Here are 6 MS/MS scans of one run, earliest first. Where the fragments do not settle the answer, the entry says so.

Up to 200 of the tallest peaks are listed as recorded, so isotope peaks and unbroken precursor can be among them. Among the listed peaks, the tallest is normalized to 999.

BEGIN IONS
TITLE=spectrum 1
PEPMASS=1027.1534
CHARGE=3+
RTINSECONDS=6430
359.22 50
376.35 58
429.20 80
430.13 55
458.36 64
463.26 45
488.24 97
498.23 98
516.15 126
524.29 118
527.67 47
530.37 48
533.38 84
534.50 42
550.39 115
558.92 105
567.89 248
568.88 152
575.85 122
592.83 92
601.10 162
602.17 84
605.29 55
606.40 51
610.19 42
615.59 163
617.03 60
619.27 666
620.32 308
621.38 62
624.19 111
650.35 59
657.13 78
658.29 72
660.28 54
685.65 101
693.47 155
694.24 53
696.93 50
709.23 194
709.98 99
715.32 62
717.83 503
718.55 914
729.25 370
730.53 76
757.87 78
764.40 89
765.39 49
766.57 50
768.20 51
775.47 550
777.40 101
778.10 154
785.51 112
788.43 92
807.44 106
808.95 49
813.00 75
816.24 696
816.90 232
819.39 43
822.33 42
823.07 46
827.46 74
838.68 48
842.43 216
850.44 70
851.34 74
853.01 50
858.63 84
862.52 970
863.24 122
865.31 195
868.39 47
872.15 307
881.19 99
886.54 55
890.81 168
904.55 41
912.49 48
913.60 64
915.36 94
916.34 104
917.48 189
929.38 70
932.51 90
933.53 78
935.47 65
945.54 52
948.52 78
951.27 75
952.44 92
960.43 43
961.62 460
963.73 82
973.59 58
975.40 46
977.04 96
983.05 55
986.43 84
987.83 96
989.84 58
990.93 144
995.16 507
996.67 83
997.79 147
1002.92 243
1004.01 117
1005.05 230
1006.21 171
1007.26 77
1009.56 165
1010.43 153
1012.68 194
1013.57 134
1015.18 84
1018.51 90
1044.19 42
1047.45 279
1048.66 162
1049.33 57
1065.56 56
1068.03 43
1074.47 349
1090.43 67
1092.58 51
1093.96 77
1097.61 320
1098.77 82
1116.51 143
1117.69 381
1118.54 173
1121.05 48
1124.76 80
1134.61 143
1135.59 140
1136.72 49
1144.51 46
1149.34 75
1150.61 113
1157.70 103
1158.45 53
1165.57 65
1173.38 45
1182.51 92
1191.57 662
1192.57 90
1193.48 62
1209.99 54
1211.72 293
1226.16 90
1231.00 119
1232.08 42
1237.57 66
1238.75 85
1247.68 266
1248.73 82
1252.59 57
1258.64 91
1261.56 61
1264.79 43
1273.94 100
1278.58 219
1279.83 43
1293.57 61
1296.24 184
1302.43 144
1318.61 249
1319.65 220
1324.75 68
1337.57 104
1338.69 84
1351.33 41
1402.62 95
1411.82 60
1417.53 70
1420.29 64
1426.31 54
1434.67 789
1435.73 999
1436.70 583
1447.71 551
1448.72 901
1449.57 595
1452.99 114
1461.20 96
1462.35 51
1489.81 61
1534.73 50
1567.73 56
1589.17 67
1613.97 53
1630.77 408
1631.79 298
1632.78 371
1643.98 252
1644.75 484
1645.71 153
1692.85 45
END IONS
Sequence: [TMT6plex]-EEMPSEDSLAEPVPTSHFTAC[Carbamidomethyl]GSLTR as its M+2 isotope
Estimated probability: 99%
Peak assignments:
m/z 533.38: y5
m/z 693.47: y6
m/z 764.40: y7
m/z 865.31: y8
m/z 1337.57: y12
m/z 1434.67: y13
m/z 717.83: y13^2
m/z 1630.77: y15
m/z 816.24: y15^2
m/z 359.22: b1
m/z 488.24: b2
m/z 619.27: b3
m/z 932.51: b6
m/z 1047.45: b7
m/z 1134.61: b8
m/z 1247.68: b9
m/z 1318.61: b10
m/z 1447.71: b11
m/z 1157.70: b19^2
m/z 1116.51: b8-H2O
m/z 620.32: b3 M+1
m/z 765.39: y7 M+1
m/z 1248.73: b9 M+1
m/z 1319.65: b10 M+1
m/z 1338.69: y12 M+1
m/z 1631.79: y15 M+1

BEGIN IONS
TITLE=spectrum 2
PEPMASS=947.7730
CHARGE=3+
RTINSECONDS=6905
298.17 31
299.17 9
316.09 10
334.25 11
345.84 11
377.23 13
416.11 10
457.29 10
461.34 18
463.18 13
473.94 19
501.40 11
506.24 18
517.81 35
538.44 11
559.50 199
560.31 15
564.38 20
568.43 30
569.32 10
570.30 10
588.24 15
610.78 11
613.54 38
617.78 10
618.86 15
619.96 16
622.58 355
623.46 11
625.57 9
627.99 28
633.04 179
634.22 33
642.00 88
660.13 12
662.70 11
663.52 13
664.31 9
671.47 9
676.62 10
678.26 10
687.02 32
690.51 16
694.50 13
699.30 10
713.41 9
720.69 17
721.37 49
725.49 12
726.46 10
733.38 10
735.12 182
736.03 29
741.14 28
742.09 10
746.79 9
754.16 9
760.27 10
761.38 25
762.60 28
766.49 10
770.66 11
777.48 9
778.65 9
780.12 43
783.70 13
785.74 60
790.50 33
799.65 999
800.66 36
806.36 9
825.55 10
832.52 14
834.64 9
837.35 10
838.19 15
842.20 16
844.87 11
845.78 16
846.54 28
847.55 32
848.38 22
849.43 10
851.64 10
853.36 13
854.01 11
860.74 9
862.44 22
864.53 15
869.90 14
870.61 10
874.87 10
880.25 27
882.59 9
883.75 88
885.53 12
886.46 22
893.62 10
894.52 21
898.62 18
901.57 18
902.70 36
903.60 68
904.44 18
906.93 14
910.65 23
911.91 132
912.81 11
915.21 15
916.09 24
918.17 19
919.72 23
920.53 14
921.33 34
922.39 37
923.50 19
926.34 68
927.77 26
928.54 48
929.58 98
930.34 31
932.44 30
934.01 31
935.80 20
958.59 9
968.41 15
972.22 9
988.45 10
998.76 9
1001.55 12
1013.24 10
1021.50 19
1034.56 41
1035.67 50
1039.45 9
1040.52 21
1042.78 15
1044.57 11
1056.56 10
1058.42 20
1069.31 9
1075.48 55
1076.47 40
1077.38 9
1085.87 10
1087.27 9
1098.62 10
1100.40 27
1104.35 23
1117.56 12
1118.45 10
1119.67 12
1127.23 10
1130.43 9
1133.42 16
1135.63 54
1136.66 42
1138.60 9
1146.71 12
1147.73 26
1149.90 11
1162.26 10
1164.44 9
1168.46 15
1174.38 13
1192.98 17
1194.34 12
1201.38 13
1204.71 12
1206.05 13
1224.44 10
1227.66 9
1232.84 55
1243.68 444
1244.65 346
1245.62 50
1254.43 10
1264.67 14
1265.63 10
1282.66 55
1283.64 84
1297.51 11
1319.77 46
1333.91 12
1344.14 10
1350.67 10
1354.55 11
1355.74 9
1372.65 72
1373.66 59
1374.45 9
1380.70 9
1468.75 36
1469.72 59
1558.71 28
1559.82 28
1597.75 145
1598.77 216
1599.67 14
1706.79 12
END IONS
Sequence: [TMT6plex]-HYC[Carbamidomethyl]AC[Carbamidomethyl]LTFWEPAEPSQQETTR as its M+1 isotope
Estimated probability: 99%
Peak assignments:
m/z 1075.48: y9
m/z 1243.68: y11
m/z 622.58: y11^2
m/z 1372.65: y12
m/z 687.02: y12^2
m/z 1558.71: y13
m/z 780.12: y13^2
m/z 761.38: b4
m/z 921.33: b5
m/z 1034.56: b6
m/z 517.81: b6^2
m/z 1135.63: b7
m/z 568.43: b7^2
m/z 1282.66: b8
m/z 642.00: b8^2
m/z 1468.75: b9
m/z 735.12: b9^2
m/z 1597.75: b10
m/z 799.65: b10^2
m/z 883.75: b12^2
m/z 1232.84: b18^2
m/z 928.54: y8-H2O
m/z 929.58: y8-NH3
m/z 559.50: b7-H2O^2
m/z 633.04: b8-H2O^2
m/z 1076.47: y9 M+1
m/z 1136.66: b7 M+1
m/z 1244.65: y11 M+1
m/z 1373.66: y12 M+1
m/z 1559.82: y13 M+1

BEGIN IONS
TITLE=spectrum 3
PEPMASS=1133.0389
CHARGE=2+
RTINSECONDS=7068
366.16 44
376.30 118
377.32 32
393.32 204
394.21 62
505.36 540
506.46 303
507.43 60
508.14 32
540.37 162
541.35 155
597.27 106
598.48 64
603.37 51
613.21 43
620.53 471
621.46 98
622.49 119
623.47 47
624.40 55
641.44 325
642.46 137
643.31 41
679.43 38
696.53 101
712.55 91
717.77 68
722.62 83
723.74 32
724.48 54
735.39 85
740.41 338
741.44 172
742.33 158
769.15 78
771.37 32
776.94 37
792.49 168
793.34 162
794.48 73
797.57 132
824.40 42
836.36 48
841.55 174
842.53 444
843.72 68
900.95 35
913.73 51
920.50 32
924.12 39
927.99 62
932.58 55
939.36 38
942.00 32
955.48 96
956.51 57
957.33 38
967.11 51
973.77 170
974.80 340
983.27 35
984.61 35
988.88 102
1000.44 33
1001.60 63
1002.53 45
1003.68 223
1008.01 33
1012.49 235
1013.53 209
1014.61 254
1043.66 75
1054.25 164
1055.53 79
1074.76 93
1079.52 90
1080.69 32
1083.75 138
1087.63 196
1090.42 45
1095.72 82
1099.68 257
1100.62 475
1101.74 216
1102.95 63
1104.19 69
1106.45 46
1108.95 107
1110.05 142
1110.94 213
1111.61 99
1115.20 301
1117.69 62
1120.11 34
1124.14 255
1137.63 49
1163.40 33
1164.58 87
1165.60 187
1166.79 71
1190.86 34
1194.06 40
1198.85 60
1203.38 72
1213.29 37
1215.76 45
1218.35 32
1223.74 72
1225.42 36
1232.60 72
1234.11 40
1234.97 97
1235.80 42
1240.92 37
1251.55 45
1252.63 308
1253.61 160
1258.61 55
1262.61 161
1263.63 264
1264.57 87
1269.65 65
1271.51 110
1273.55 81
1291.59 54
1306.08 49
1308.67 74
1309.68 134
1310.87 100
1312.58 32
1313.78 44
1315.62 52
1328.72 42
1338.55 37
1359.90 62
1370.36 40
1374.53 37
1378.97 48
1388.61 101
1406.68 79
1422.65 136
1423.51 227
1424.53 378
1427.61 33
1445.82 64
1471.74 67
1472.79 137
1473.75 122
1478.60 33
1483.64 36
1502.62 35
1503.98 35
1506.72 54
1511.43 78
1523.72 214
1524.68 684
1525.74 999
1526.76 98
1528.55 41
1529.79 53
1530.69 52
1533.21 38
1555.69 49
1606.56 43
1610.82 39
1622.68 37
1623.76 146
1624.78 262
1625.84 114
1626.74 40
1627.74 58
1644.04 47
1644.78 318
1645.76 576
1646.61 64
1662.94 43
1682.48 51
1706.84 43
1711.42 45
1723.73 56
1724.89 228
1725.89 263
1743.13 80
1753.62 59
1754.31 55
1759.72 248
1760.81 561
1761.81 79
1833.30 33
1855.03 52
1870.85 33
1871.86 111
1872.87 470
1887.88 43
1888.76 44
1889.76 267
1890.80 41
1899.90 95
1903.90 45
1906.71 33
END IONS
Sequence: [TMT6plex]-YFTVTC[Carbamidomethyl]YSGYGDDEK[TMT6plex] as its M+2 isotope
Estimated probability: 99%
Peak assignments:
m/z 376.30: y1
m/z 505.36: y2
m/z 620.53: y3
m/z 735.39: y4
m/z 792.49: y5
m/z 955.48: y6
m/z 1012.49: y7
m/z 1099.68: y8
m/z 1262.61: y9
m/z 1422.65: y10
m/z 1523.72: y11
m/z 393.32: b1
m/z 540.37: b2
m/z 641.44: b3
m/z 740.41: b4
m/z 841.55: b5
m/z 1001.60: b6
m/z 1164.58: b7
m/z 1251.55: b8
m/z 1308.67: b9
m/z 1471.74: b10
m/z 1887.88: b14
m/z 603.37: y3-NH3
m/z 1506.72: y11-NH3
m/z 1706.84: y13-NH3
m/z 722.62: b4-H2O
m/z 712.55: a4
m/z 377.32: y1 M+1
m/z 394.21: b1 M+1
m/z 621.46: y3 M+1
m/z 642.46: b3 M+1
m/z 723.74: b4-H2O M+1
m/z 741.44: b4 M+1
m/z 956.51: y6 M+1
m/z 1002.53: b6 M+1
m/z 1888.76: b14 M+1

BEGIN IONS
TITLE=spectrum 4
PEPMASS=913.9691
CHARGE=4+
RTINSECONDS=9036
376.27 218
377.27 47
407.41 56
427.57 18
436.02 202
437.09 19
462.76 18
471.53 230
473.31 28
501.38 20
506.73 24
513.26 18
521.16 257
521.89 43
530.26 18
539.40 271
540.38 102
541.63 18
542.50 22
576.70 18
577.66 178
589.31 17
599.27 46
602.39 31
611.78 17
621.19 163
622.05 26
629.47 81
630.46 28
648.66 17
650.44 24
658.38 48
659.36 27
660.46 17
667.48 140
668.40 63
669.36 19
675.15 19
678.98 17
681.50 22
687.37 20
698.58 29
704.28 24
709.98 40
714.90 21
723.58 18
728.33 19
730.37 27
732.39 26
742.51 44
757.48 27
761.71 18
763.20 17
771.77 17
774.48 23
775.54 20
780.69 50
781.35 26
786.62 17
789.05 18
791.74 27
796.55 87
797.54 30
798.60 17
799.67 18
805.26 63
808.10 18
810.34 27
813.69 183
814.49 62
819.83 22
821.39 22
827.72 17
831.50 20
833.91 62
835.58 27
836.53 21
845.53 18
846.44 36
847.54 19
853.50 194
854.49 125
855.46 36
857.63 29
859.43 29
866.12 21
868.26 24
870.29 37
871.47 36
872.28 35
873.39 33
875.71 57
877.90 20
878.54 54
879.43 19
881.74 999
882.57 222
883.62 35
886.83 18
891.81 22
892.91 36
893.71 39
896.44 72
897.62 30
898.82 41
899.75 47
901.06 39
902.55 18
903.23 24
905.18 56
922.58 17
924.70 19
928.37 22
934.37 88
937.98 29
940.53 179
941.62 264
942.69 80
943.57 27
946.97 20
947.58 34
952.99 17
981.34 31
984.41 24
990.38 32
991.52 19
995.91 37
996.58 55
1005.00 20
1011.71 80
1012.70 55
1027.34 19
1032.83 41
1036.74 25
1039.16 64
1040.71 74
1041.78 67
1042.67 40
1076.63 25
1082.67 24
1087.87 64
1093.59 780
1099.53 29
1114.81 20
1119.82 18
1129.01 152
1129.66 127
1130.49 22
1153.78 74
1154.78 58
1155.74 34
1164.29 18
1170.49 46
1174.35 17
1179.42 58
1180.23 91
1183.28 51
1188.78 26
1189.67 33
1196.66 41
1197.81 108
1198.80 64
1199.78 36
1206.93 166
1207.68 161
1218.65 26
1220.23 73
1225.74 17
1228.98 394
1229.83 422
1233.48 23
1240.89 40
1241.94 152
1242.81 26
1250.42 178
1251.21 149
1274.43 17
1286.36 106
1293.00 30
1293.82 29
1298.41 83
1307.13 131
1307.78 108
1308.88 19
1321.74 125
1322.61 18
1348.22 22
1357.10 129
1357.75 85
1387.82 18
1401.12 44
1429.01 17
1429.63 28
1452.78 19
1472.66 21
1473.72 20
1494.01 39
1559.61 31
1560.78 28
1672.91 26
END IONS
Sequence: no peptide assigned

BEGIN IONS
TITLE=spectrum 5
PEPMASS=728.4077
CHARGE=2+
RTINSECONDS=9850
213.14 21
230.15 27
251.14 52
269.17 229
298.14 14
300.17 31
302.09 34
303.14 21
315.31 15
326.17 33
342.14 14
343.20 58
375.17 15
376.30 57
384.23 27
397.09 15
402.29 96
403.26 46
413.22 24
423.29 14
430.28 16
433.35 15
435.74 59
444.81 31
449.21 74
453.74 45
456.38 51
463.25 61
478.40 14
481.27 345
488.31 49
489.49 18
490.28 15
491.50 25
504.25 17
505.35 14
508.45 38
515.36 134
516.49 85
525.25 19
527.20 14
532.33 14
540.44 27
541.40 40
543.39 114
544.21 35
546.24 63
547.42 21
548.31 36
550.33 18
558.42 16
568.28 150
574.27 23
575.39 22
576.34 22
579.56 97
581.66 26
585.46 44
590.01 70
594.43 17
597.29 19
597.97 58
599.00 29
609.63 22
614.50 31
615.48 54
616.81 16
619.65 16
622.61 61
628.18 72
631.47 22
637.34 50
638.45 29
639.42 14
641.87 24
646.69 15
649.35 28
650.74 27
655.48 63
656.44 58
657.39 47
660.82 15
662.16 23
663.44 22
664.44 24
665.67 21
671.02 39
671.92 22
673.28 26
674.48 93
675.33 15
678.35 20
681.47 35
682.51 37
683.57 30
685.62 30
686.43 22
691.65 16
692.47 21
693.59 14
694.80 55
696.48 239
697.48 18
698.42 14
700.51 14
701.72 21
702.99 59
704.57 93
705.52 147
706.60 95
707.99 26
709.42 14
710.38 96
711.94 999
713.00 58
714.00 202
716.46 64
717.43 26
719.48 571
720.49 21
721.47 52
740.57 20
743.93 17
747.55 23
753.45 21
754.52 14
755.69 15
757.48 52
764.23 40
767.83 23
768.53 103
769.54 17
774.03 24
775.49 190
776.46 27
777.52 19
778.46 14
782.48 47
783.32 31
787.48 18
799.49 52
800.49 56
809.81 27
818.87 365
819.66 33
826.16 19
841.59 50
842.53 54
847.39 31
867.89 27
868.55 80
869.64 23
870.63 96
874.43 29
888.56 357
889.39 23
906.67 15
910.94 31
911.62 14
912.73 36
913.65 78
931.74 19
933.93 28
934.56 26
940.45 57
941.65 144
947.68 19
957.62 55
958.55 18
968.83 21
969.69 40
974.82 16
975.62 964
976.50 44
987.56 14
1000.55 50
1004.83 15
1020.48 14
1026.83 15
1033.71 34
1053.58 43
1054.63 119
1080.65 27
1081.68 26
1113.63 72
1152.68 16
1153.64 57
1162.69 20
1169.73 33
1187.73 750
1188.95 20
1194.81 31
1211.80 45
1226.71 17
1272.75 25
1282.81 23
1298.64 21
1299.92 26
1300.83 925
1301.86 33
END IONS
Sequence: [TMT6plex]-LLSMTLSPDLH
Estimated probability: 99%
Peak assignments:
m/z 269.17: y2
m/z 384.23: y3
m/z 481.27: y4
m/z 568.28: y5
m/z 681.47: y6
m/z 782.48: y7
m/z 1000.55: y9
m/z 1113.63: y10
m/z 343.20: b1
m/z 456.38: b2
m/z 543.39: b3
m/z 674.48: b4
m/z 775.49: b5
m/z 888.56: b6
m/z 975.62: b7
m/z 1187.73: b9
m/z 1300.83: b10
m/z 251.14: y2-H2O
m/z 463.25: y4-H2O
m/z 757.48: b5-H2O
m/z 870.63: b6-H2O
m/z 957.62: b7-H2O
m/z 1054.63: b8-H2O
m/z 1169.73: b9-H2O
m/z 1282.81: b10-H2O
m/z 515.36: a3
m/z 719.48: precursor-H2O^2
m/z 544.21: b3 M+1
m/z 675.33: b4 M+1
m/z 776.46: b5 M+1
m/z 783.32: y7 M+1
m/z 889.39: b6 M+1
m/z 958.55: b7-H2O M+1
m/z 976.50: b7 M+1
m/z 1301.86: b10 M+1

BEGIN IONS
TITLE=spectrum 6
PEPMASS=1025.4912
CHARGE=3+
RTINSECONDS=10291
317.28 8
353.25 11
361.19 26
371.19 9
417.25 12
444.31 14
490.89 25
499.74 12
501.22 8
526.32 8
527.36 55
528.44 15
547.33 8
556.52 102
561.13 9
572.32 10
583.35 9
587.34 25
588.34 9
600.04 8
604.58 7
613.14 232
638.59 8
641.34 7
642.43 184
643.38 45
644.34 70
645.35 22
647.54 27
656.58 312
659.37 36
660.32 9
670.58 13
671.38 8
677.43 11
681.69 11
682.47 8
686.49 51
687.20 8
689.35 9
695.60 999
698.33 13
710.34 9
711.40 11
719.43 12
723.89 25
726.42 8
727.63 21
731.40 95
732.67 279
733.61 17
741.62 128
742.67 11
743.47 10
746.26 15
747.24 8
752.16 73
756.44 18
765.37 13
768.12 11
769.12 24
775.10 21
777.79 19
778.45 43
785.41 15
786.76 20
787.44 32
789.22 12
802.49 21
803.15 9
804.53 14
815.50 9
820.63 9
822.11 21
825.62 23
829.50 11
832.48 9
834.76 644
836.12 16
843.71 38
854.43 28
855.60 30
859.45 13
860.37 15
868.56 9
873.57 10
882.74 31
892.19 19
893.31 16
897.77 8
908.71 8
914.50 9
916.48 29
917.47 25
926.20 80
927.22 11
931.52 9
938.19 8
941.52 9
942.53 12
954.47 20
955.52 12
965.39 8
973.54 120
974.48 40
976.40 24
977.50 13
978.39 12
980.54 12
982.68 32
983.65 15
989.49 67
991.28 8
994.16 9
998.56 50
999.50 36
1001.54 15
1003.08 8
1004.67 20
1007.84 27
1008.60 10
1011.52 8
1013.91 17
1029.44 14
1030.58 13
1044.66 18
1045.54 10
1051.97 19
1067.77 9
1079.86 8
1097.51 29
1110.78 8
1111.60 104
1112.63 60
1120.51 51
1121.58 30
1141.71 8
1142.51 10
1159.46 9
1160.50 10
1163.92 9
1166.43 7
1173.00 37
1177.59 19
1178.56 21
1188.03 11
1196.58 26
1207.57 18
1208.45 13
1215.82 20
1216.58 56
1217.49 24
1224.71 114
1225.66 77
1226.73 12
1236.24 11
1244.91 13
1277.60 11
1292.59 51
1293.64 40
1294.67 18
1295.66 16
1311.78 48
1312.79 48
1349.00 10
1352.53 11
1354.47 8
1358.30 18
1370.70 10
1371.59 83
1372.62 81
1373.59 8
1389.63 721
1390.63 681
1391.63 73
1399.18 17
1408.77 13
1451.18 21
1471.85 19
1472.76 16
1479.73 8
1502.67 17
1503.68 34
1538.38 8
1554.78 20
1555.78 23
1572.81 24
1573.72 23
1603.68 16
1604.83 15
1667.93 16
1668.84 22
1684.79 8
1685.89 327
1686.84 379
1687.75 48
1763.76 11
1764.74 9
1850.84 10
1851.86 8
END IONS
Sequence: [TMT6plex]-SPLDPDSGLLSC[Carbamidomethyl]TLPN[Deamidated]GFGGQSGPEGER
Estimated probability: 90%
Peak assignments:
m/z 361.19: y3
m/z 587.34: y5
m/z 644.34: y6
m/z 731.40: y7
m/z 916.48: y9
m/z 973.54: y10
m/z 1120.51: y11
m/z 1292.59: y13
m/z 1389.63: y14
m/z 695.60: y14^2
m/z 802.49: y16^2
m/z 926.20: y18^2
m/z 982.68: y19^2
m/z 527.36: b3
m/z 642.43: b4
m/z 854.43: b6
m/z 998.56: b8
m/z 1111.60: b9
m/z 556.52: b9^2
m/z 1224.71: b10
m/z 613.14: b10^2
m/z 1311.78: b11
m/z 656.58: b11^2
m/z 1572.81: b13
m/z 1685.89: b14
m/z 843.71: b14^2
m/z 1371.59: y14-H2O
m/z 834.76: b14-H2O^2
m/z 528.44: b3 M+1
m/z 588.34: y5 M+1
m/z 643.38: b4 M+1
m/z 645.35: y6 M+1
m/z 974.48: y10 M+1
m/z 999.50: b8 M+1
m/z 1112.63: b9 M+1
m/z 1121.58: y11 M+1
m/z 1225.66: b10 M+1
m/z 1293.64: y13 M+1
m/z 1312.79: b11 M+1
m/z 1372.62: y14-H2O M+1
m/z 1390.63: y14 M+1
m/z 1573.72: b13 M+1
m/z 1686.84: b14 M+1

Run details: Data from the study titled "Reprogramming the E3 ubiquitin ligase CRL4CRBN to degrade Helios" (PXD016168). Sample source (organism): Homo sapiens. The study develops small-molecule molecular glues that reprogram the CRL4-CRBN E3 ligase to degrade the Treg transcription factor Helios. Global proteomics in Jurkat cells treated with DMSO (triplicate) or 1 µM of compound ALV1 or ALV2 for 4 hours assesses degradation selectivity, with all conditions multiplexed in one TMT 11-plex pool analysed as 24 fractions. Sample details: run type: fraction series; strain: Jurkat; material: cells; health: T-cell acute lymphoblastic leukemia cell line; time: 4 hours; tmt channels: vehicle (DMSO) x3, ALV1 1 µM, ALV2 1 µM; fraction: 10. Enzymatic digestion was performed using trypsin. Spectra from Orbitrap Fusion Lumos, fragmentation method CID. Fragment m/z values are accurate only to about 0.5.